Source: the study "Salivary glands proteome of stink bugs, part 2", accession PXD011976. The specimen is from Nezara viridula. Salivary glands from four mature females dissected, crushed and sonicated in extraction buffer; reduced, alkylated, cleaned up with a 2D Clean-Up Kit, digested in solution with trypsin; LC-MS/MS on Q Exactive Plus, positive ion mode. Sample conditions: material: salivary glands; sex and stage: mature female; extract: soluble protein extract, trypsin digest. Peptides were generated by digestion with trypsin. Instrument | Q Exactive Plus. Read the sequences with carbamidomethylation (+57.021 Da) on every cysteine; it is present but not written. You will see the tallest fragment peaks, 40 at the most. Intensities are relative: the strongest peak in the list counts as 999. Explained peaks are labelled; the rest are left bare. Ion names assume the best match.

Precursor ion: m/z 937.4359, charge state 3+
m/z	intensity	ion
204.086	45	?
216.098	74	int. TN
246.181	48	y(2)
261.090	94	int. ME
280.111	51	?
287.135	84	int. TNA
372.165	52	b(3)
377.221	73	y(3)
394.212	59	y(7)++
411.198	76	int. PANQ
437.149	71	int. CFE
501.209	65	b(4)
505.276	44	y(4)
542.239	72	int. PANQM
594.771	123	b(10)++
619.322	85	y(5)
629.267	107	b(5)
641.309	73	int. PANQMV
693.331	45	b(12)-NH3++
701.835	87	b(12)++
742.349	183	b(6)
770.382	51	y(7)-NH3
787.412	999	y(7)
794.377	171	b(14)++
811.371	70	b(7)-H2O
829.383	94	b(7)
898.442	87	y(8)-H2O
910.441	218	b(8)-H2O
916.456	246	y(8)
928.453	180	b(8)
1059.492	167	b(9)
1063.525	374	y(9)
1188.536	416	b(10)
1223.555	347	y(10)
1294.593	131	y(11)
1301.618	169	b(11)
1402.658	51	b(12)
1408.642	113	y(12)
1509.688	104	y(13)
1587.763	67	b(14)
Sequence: AYHEQLSVMEITNACFEPANQMVK, very high
Modifications: only the fixed ones | Calculated mass: 2809.2874 Da | Matched intensity: 98% | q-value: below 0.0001 | Stretches of unproven order: A1-H3, P18-A19, V23-K24